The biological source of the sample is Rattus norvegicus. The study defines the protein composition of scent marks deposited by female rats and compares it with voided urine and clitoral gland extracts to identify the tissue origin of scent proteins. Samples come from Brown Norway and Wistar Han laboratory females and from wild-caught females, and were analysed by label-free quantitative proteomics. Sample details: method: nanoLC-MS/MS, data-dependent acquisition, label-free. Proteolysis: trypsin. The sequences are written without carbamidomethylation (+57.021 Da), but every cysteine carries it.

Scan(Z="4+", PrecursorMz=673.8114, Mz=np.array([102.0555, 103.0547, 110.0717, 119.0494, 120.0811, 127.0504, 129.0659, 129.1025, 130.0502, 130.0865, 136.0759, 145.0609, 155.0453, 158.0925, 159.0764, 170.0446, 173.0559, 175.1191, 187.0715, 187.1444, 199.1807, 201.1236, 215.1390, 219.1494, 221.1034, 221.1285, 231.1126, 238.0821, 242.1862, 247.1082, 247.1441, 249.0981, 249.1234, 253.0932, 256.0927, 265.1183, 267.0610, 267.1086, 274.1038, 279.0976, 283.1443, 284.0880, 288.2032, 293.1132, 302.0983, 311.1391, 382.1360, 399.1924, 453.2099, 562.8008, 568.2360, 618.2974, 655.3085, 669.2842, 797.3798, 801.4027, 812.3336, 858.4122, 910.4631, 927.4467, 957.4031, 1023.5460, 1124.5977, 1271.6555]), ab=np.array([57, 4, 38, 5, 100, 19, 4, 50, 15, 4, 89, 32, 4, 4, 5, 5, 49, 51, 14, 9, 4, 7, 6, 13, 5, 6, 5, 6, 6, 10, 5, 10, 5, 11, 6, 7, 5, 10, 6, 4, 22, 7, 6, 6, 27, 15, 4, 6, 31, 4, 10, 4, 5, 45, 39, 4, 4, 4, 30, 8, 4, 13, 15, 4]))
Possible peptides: {"DGEYFVEHDGGNTFTILKTDYDR": "99%"}
Molecular formula: C119H170N30O42
Calculated mass: 2691.2089 Da
Matched intensity: 82%
Backbone bonds with an ion: 13 of 22
Taxon: Rattus norvegicus
Observed mass: 2691.216 Da
Fragment matches: {"y1": 175.1191, "y3": 453.2099, "y4": 568.2360, "y5": 669.2842, "y6": 797.3798, "y6^2": 399.1924, "y7": 910.4631, "y8": 1023.5460, "y9": 1124.5977, "y9^2": 562.8008, "y10": 1271.6555, "y15^2": 858.4122, "y16^3": 618.2974, "b2": 173.0559, "b3": 302.0983, "y1-NH3": 158.0925, "b2-H2O": 155.0453, "b3-H2O": 284.0880, "a2": 145.0609, "a3": 274.1038, "int(GE-CO)": 159.0764, "int(GE)": 187.0715, "int(TI-CO)": 187.1444, "int(TI)": 215.1390, "int(FV-CO)": 219.1494, "int(TF-CO)": 221.1285, "int(TF-H2O)": 231.1126, "int(LK)": 242.1862, "int(FV)": 247.1441, "int(EH-H2O)": 249.0981, "int(TF)": 249.1234, "int(HD)": 253.0932, "int(EY-CO)": 265.1183, "int(EH)": 267.1086, "int(DY)": 279.0976, "int(YF-CO)": 283.1443, "int(EY)": 293.1132, "int(YF)": 311.1391, "int(EHD)": 382.1360, "imm(E)": 102.0555, "imm(H)": 110.0717, "imm(F)": 120.0811, "imm(Y)": 136.0759}